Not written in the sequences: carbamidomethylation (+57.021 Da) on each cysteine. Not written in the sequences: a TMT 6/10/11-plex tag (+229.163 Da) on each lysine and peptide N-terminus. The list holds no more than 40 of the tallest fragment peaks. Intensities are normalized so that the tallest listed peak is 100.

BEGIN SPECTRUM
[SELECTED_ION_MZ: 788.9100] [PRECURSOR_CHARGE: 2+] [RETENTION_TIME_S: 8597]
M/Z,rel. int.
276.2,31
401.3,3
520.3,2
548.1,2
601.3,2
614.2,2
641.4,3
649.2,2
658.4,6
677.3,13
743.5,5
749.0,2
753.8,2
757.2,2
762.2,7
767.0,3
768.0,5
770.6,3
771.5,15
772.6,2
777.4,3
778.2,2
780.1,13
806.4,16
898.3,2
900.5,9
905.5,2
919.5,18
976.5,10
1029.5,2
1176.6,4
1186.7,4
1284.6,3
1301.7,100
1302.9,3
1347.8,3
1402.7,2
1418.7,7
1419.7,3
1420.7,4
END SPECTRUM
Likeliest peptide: GNFEEIGPLDTR
Est. probability: 0.99
Modifications: only the fixed ones | Formula: C66[13C]4H110N17[15N]O23 | Calculated monoisotopic mass: 1575.8096 Da | Error: -2.6 ppm | Bond coverage: 9 of 11 | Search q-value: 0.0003 | Neutral mass: 1575.805 Da
Fragment ions:
y2	276.2
y5	601.3
y6	658.4
y7	771.5
y8	900.5
y9	1029.5
y10	1176.6
b2	401.3
b4	677.3
b5	806.4
b6	919.5
b7	976.5
b9	1186.7
b10	1301.7
b11	1402.7
y6-NH3	641.4
b10-NH3	1284.6
a3	520.3
prec-H2O²⁺	780.1
y7 iso1	772.6
b10 iso1	1302.9

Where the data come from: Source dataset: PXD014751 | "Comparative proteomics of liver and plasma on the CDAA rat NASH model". The sample analysed here came from Rattus norvegicus. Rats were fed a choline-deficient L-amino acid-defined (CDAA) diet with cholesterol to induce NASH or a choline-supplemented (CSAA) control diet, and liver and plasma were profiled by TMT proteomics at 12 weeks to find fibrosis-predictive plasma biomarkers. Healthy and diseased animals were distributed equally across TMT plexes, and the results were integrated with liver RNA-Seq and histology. Sample conditions: strain: Han Wistar (RjHan:WI); time: 12 weeks on diet; diet: CDAA and CSAA animals mixed in one TMT plex. The proteins had been digested by trypsin. Fragmentation by CID; spectra measured on Orbitrap Fusion Lumos. Fragment tolerance: 0.5 m/z.